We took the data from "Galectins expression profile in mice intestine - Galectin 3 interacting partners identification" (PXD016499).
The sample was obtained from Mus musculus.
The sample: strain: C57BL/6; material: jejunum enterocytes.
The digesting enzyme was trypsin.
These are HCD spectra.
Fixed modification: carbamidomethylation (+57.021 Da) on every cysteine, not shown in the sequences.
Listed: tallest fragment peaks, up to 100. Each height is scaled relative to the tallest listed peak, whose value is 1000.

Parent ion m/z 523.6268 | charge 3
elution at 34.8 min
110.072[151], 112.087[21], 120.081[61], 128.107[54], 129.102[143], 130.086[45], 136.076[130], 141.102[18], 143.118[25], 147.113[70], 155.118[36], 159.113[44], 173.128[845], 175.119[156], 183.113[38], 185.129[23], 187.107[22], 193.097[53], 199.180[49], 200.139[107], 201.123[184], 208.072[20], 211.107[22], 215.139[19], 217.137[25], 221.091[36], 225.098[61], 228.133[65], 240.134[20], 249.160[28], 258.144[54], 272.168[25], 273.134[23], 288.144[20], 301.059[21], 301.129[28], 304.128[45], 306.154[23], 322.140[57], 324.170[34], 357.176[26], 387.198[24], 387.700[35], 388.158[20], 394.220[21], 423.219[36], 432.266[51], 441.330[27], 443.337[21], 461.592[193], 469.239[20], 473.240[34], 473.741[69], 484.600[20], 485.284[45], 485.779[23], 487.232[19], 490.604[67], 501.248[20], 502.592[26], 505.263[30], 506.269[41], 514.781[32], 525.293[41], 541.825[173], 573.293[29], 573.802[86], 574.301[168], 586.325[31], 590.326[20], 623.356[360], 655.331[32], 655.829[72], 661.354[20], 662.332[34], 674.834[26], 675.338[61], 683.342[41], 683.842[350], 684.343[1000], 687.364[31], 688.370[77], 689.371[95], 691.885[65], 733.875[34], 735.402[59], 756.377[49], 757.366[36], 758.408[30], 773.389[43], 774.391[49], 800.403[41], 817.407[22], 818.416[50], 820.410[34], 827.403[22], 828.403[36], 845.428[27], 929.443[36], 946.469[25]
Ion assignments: y1 = 175.119; y8++ = 485.284; y9++ = 541.825; y10++ = 623.356; y11++ = 691.885; y11+++ = 461.592; y12++ = 735.402; y12+++ = 490.604; b2 = 187.107; b3 = 324.170; b4 = 487.232; y4-NH3 = 525.293; b3-H2O = 306.154; b12-NH3++ = 689.371; a2 = 159.113; immonium H = 110.072; immonium R-NH3 = 112.087; immonium Y = 136.076
Plausible peptides:
* VSHYIINSLPNRR (99%)
Modifications: none
Elemental formula: C69H113N23O19
Theoretical neutral mass: 1567.8583 Da
Matched intensity: 24%
From protein: Crk-like protein (Crkl, P47941)
Organism: Mus musculus
Precursor neutral mass: 1567.859 Da
Order not fixed by the main ion series: I6-R12